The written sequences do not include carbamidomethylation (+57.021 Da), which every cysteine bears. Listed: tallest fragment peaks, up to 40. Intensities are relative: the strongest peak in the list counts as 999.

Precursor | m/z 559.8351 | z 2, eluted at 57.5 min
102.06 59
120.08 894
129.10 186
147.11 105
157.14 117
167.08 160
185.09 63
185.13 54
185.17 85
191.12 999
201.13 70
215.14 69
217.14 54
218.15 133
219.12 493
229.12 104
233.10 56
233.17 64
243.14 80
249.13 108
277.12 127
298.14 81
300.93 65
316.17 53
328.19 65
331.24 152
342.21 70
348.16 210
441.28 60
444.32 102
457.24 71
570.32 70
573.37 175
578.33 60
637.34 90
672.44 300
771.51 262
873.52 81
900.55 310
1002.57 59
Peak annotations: 147.11 = y1, 218.15 = y2, 331.24 = y3, 444.32 = y4, 573.37 = y5, 672.44 = y6, 771.51 = y7, 900.55 = y8, 219.12 = b2, 348.16 = b3, 129.10 = y1-H2O, 201.13 = y2-NH3, 191.12 = a2, 157.14 = internal LA-CO, 185.13 = internal LA, 215.14 = internal EI-CO, 229.12 = internal EV, 243.14 = internal EI, 249.13 = internal FE-CO, 277.12 = internal FE, 328.19 = internal EVV, 342.21 = internal VEI, 441.28 = internal VVEI, 457.24 = internal EVVE, 102.06 = E immonium, 120.08 = F immonium
Best hit: AFEVVEILAK
Assignment confidence: firm
Chemical formula: C53H87N11O15 | Monoisotopic mass: 1117.6383 Da | Precursor mass error: +15.5 ppm | Share of listed intensity explained: 84% | Bonds covered: 8 of 9 | Measured neutral mass: 1117.656 Da

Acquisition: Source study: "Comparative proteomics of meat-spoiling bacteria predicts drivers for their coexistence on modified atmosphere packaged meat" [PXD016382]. Recorded for this sample: material: bacterial cells; medium: meat simulation medium; time: exponential growth phase. Enzyme used for proteolysis: trypsin. Fragment spectra were generated by HCD and measured on Q Exactive HF-X.